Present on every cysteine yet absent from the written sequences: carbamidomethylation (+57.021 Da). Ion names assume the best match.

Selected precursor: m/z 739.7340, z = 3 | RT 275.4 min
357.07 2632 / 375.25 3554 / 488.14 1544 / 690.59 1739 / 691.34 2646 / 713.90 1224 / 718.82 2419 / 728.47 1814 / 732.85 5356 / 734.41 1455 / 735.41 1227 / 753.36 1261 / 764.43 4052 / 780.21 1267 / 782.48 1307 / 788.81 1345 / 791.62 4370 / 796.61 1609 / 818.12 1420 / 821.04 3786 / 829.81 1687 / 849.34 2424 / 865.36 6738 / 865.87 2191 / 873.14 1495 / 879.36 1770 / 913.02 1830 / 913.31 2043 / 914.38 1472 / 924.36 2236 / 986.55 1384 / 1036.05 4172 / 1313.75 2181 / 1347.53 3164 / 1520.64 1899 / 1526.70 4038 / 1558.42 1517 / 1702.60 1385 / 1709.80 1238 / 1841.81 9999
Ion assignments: 375.25 -> y3+, 690.59 -> y6+, 791.62 -> y7+, 718.82 -> y13++, 782.48 -> b7+, 1313.75 -> b12+, 713.90 -> b13++, 764.43 -> b14++, 829.81 -> b15++, 865.36 -> b16++, 1036.05 -> b19++, 821.04 -> b15-H2O++, 913.02 -> b17-H2O++, 488.14 -> y4+ or y9++, 986.55 -> b18++ or a9+
Suggested sequence: DPEEVVLMTVEAITMALEVK (prob. 0.90)
Share of listed intensity explained: 42%
From protein: GAF domain-containing protein (dnm_049550, A0A975BPD6)
Location: 23-42
Residues whose order the peaks leave open: D1-L7, M8-A12, E18-V19

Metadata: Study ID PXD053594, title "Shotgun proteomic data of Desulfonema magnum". The sample was taken from Desulfonema magnum str. Montpellier. Cell pellets lysed in urea/thiourea buffer, reduced, alkylated, in-solution trypsin digest (1 µg); nanoLC trap-column with 25 cm C18 column, 240 min gradient; captive spray ESI, amaZon speed ETD ion trap, positive mode, top-20 MS/MS. Experimental condition: material: cells; medium: succinate; extract: whole-cell lysate, in-solution tryptic digest (shotgun). The digest was prepared with trypsin. Tandem mass spectra were obtained on Bruker Daltonics amaZon series. The fragment scans are low resolution (about ±0.5 m/z).